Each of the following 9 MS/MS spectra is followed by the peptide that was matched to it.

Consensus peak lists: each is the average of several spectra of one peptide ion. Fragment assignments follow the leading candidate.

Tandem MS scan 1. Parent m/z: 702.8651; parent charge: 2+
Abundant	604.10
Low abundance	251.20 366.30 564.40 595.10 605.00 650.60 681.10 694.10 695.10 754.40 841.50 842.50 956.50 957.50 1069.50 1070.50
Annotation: y7 754.40; y8 841.50; y9 956.50; y11++ 604.10; y11-H2O++ 595.10; parent-H2O++ 694.10; y8 iso1 842.50; y9 iso1 957.50
Peptide: TPHLDSPGISQPR, 0.90
Intensity explained: 85%

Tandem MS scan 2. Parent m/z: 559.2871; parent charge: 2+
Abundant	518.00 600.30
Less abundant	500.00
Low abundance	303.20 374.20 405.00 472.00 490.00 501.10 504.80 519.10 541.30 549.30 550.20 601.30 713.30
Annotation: y5 600.30; b4 405.00; b5 518.00; b5-H2O 500.00; a5 490.00; parent-H2O++ 550.20; b5-H2O iso1 501.10; b5 iso1 519.10; y5 iso1 601.30
Peptide: VSDCIPLSQR, 0.90
Intensity explained: 95%

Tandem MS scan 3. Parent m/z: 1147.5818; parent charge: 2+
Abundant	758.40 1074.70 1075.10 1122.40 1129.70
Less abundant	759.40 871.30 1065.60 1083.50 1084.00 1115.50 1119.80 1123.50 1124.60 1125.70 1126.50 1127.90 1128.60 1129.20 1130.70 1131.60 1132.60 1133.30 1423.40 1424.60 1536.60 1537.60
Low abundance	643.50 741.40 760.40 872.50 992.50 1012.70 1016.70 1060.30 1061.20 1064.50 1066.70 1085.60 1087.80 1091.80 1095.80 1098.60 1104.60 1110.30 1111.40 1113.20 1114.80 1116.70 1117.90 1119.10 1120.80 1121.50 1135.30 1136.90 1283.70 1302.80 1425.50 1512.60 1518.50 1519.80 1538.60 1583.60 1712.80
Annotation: y14 1536.60; b6 758.40; b7 871.30; b14 1512.60; b15 1583.60; b19++ 1074.70; b6-NH3 741.40; y13 or b13-H2O 1423.40; b6 iso1 759.40; y14 iso1 1537.60
Peptide: RFPLEDIPADETGAAQWLHK, 0.90
Intensity explained: 25%

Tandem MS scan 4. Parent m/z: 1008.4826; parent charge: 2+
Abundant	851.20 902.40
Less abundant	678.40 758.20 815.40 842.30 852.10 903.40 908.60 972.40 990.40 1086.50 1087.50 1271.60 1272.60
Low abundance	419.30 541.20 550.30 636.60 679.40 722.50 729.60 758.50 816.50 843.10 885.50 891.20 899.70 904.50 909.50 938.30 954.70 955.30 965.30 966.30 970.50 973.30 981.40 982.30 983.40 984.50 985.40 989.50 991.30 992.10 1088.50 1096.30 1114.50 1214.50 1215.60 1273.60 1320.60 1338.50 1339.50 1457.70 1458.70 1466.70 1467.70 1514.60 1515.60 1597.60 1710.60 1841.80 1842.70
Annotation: y3 419.30; y4 550.30; y5 678.40; y6 815.40; y7 902.40; y9 1086.50; y10 1214.50; y11 1271.60; y12 1457.70; y12++ 729.60; y13 1514.60; y13++ 758.20; y14++ 851.20; y15++ 908.60; b10 1114.50; b12 1338.50; b13 1466.70; b14 1597.60; b16 1841.80; y7-NH3 885.50; b5-H2O 541.20; b9-H2O 983.40; b12-H2O 1320.60; y5 iso1 679.40; y6 iso1 816.50; y7 iso1 903.40; y9 iso1 1087.50; y10 iso1 1215.60; y11 iso1 1272.60; b12 iso1 1339.50; y12 iso1 1458.70; b13 iso1 1467.70; y13 iso1 1515.60; b16 iso1 1842.70
Peptide: SIDWGWGQAISHQMLMR, 0.99
Intensity explained: 69%
From protein: Meprin A subunit alpha (Mep1a, Q64230)

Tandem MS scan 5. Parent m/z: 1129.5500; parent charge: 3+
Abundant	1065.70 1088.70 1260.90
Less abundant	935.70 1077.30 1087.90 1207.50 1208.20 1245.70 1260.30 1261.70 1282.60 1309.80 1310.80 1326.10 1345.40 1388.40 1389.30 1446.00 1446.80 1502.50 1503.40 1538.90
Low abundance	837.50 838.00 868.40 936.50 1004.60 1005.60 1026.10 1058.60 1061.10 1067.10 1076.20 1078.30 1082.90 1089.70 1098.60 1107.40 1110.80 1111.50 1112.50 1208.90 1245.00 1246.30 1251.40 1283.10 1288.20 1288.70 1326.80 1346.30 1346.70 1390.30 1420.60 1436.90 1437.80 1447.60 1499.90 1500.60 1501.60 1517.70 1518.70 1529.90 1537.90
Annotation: y15++ 837.50; y17++ 935.70; y20++ 1087.90; y23++ 1260.30; y25++ 1345.40; y27++ 1446.00; y28++ 1502.50; y29++ 1537.90; b9 868.40; b15 1517.70; b25++ 1260.90; b26++ 1326.10; y24++ or b13 1309.80; b29++ or b15-H2O 1499.90; b15 iso1 1518.70
Peptide: VNVALNSAVSQEPAHPVGPESHGEIMMTDLEK, 0.90
Intensity explained: 33%
From protein: Multidrug and toxin extrusion protein 1 (Slc47a1, Q5I0E9)

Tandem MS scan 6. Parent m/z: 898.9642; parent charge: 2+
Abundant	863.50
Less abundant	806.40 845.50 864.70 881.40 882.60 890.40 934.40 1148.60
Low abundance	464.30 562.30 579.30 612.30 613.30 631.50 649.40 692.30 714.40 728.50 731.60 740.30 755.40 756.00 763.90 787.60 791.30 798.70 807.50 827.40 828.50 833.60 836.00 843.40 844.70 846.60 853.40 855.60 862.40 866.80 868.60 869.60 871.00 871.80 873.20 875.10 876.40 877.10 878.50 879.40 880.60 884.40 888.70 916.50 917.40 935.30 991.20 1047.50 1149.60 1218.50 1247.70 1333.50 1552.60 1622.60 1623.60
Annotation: y4 464.30; y5 579.30; y6 692.30; y7 806.40; y8 934.40; y9 1047.50; y10 1148.60; y11 1247.70; y13++ 755.40; b6 649.40; b8 863.50; y5-NH3 562.30; y8-H2O 916.50; y8-NH3 917.40; b6-H2O 631.50; b8-H2O 845.50; y7 iso1 807.50; b8-H2O iso1 846.60; y8 iso1 935.30; y10 iso1 1149.60
Peptide: TSVYVVTIQNIDSMAR, 0.99
Intensity explained: 50%

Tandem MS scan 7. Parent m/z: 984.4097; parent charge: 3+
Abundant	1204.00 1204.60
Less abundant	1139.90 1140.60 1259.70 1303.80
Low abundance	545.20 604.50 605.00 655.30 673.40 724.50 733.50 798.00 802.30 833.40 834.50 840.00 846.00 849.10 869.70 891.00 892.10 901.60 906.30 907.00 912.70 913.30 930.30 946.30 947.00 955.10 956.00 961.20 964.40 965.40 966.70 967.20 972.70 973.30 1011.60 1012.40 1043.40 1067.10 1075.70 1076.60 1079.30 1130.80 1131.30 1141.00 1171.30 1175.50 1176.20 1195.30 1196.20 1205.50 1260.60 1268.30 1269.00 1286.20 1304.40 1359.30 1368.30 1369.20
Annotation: y8 964.40; y9 1079.30; y13++ 798.00; y14++ 833.40; y15++ 891.00; y16++ 955.10; y17++ 1011.60; y18++ 1075.70; y19++ 1139.90; y20++ 1175.50; y21++ 1204.00; y22++ 1268.30; y23++ 1303.80; y24++ 1368.30; y24+++ 912.70; b5 545.20; b7 673.40; b8 802.30; b9 930.30; b7-H2O 655.30; y8 iso1 965.40
Peptide: SEEAQGAEQLQDAEEEKDDSNEEENK, 0.99
Intensity explained: 38%

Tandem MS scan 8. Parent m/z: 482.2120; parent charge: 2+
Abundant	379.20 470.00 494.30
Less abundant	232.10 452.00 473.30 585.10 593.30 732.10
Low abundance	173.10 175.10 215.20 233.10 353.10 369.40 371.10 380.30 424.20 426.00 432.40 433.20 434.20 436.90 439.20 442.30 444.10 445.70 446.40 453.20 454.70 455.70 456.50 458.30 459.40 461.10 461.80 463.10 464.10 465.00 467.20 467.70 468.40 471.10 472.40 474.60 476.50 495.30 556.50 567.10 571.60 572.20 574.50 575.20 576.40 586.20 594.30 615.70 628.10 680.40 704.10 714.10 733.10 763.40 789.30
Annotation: y2 232.10; y3 379.20; y4 494.30; y5 593.30; b4 371.10; b5 470.00; b6 585.10; b7 732.10; b8 789.30; y5-H2O 575.20; b4-H2O 353.10; b6-H2O 567.10; b7-H2O 714.10; parent-H2O++ 473.30; y3 iso1 380.30; b5 iso1 471.10; y4 iso1 495.30; b6 iso1 586.20; y5 iso1 594.30; b7 iso1 733.10
Peptide: Q(pyro)DGSVDFGR, 0.99
Intensity explained: 74%
From protein: Fibrinogen beta chain (Fgb, P14480)

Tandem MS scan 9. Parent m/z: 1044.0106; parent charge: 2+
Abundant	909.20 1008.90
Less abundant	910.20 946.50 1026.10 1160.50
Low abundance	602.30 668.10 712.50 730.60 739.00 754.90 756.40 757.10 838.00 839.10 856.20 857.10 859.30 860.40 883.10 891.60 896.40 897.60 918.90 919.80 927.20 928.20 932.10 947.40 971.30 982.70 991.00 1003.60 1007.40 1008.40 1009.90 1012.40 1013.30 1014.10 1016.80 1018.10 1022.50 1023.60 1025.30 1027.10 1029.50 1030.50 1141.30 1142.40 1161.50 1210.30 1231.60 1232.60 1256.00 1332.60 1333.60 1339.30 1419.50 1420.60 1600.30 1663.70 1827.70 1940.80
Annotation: y5 602.30; y7 859.30; y8 946.50; y10 1160.50; y11 1231.60; y12 1332.60; y13 1419.50; y16++ 896.40; y17++ 932.10; b6 668.10; b8 856.20; b9 927.20; b11 1141.30; b17 1827.70; b18 1940.80; y9-H2O 1029.50; b9-H2O 909.20; b10-H2O 1022.50; b12-H2O 1210.30; a10 1012.40; y7 iso1 860.40; b9-H2O iso1 910.20; b9 iso1 928.20; y8 iso1 947.40; b10-H2O iso1 1023.60; y10 iso1 1161.50; y11 iso1 1232.60; y12 iso1 1333.60; y13 iso1 1420.60
Peptide: Q(pyro)LAQDESTAITSEQNDILK, 0.99
Intensity explained: 49%

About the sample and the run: Derived from Rattus norvegicus. The fragmentation method was CID. Fragments were measured at unit resolution, so match them within 0.5 m/z.